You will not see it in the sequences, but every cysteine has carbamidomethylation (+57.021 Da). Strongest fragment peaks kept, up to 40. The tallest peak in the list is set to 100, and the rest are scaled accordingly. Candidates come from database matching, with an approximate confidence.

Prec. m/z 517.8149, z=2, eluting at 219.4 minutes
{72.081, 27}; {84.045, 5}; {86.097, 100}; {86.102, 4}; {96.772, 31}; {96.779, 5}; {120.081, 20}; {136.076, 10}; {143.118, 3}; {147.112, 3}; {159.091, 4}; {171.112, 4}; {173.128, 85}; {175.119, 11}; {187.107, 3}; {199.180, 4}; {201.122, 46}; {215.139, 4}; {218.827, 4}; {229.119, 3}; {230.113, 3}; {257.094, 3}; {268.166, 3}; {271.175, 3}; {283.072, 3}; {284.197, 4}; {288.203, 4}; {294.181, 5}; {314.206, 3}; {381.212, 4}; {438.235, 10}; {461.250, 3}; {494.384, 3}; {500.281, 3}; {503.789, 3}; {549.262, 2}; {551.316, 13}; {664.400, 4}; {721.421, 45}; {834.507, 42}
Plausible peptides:
- SLLGIIGSFK [99%]
Monoisotopic mass: 1033.6172 Da; Intensity explained: 73%; Bond coverage: 8 of 9; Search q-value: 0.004; Order not shown by the fragments: S1-L2
Assignments:
86.10	L/I immonium
120.08	F immonium
143.12	int(LG-CO)
147.11	y1
171.11	int(LG)
173.13	a2
201.12	b2
284.20	int(LLG)
294.18	y2
314.21	b3
381.21	y3
438.24	y4
551.32	y5
664.40	y6
721.42	y7
834.51	y8

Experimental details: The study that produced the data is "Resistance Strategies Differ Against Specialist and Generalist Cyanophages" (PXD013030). Conditions of this sample: organism: Synechococcus; treatment: cyanophage infection. The proteins underwent trypsin digestion. Fragmentation: HCD; instrument: Q Exactive.